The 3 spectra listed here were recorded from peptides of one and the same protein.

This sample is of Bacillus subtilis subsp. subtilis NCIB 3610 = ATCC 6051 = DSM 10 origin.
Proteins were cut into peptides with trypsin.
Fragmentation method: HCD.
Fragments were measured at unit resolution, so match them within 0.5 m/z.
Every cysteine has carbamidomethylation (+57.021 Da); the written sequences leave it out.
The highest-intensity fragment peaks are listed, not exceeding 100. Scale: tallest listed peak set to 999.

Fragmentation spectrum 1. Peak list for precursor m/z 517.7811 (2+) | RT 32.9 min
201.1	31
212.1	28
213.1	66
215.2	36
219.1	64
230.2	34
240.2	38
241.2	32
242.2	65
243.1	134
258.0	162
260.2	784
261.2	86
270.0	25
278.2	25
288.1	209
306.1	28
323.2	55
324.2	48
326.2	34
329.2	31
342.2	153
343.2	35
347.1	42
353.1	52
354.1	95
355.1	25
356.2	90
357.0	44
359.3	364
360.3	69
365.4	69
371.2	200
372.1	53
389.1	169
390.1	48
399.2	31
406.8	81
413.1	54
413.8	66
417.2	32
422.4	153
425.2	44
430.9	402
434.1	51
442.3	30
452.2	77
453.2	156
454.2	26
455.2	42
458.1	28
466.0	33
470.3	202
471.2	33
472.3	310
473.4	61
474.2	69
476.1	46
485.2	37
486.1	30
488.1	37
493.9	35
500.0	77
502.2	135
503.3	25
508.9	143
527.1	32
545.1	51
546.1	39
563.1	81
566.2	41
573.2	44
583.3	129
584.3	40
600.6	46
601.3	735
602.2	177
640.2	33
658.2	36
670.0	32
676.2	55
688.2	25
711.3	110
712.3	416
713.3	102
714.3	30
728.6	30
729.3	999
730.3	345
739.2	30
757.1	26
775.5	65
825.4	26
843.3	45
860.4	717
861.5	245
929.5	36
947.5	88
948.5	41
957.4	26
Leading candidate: SSMQEIVIK
Confidence: very high
Explained peaks:
242.2  y_2-18
243.1  y_2-17
260.2  y_2
278.2  a_3
288.1  b_3-18
306.1  b_3
342.2  y_3-17
356.2  y_6-18^2+
359.3  y_3
360.3  y_3 M+1
417.2  b_4-17
430.9  y_7^2+
434.1  b_4
472.3  y_4
473.4  y_4 M+1
508.9  p-18^2+
563.1  b_5
583.3  y_5-18
601.3  y_5
602.2  y_5 M+1
676.2  b_6
729.3  y_6
730.3  y_6 M+1
860.4  y_7
861.5  y_7 M+1
929.5  y_8-18
947.5  y_8
948.5  y_8 M+1

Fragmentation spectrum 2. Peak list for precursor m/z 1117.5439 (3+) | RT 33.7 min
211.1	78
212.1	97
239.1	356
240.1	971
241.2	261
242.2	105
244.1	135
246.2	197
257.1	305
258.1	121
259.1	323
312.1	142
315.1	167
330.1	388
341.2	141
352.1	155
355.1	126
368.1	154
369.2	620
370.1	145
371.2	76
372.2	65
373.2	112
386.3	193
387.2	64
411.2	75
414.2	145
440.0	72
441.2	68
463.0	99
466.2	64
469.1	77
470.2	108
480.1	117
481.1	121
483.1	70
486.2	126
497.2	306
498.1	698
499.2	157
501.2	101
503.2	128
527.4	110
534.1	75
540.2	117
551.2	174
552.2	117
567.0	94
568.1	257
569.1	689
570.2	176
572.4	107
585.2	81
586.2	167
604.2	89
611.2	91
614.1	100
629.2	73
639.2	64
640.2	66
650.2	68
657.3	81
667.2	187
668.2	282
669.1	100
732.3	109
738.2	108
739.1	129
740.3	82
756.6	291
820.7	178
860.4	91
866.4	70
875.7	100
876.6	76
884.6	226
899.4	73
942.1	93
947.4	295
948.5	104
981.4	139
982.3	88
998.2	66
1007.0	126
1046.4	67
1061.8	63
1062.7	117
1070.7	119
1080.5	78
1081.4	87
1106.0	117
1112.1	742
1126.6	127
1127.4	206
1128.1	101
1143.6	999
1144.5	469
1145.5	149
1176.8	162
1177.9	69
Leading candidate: QQEEAVAQDVLQEDQKPAAEPVSQQTQEAR
Confidence: very high
Explained peaks:
239.1  b_2-18
240.1  b_2-17
246.2  y_2
257.1  b_2
368.1  b_3-18
369.2  b_3-17
370.1  b_3-17 M+1
386.3  b_3
387.2  b_3 M+1
486.2  y_4-17
497.2  b_4-18
498.1  b_4-17
499.2  b_4-17 M+1
503.2  y_4
586.2  b_5
604.2  y_5
732.3  y_6
756.6  y_14^2+ or b_7
820.7  y_15^2+
860.4  y_7
866.4  b_8-18
884.6  y_16^2+ or b_8
942.1  y_17^2+
947.4  y_8
948.5  y_8 M+1
981.4  b_9-18
982.3  b_9-18 M+1
1046.4  y_9
1070.7  y_19^2+
1080.5  b_10-18
1127.4  y_20^2+
1143.6  y_10
1144.5  y_10 M+1
1176.8  y_21^2+

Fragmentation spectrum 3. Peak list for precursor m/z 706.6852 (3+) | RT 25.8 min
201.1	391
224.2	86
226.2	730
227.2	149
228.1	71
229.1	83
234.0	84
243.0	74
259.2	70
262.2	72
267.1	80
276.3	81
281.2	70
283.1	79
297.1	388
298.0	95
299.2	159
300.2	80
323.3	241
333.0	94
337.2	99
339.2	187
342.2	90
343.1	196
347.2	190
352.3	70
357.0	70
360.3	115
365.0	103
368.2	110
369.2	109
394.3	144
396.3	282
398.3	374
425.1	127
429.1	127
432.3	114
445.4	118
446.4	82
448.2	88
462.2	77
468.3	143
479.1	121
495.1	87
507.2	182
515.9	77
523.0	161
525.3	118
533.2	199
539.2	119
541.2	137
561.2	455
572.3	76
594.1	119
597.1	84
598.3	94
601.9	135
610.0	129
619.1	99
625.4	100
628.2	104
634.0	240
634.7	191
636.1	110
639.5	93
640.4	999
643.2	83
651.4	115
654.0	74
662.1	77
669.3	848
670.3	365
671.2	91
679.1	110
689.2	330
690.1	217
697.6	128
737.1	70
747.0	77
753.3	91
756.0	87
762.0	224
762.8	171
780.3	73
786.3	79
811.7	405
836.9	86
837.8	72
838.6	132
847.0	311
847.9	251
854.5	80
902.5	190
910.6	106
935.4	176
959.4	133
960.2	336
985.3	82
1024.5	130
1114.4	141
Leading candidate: AEPQAVEETVEHEPPKAEK
Confidence: very high
Explained peaks:
201.1  b_2
259.2  y_2-17
276.3  y_2
347.2  y_3
479.1  b_5-18
572.3  y_5
640.4  y_17^3+
651.4  y_6-18
669.3  y_6
670.3  y_6 M+1
697.6  y_12^2+
762.0  y_13^2+
780.3  y_7-18
811.7  y_14^2+
847.0  y_15^2+
854.5  b_8
935.4  y_8
959.4  y_17^2+

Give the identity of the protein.
Spore coat protein O (cotO, O31622).

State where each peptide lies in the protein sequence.
SSMQEIVIK (29-37), QQEEAVAQDVLQEDQKPAAEPVSQQTQEAR (58-87), AEPQAVEETVEHEPPKAEK (100-118).

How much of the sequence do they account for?
Sequence coverage is 26% (58 of 227 residues).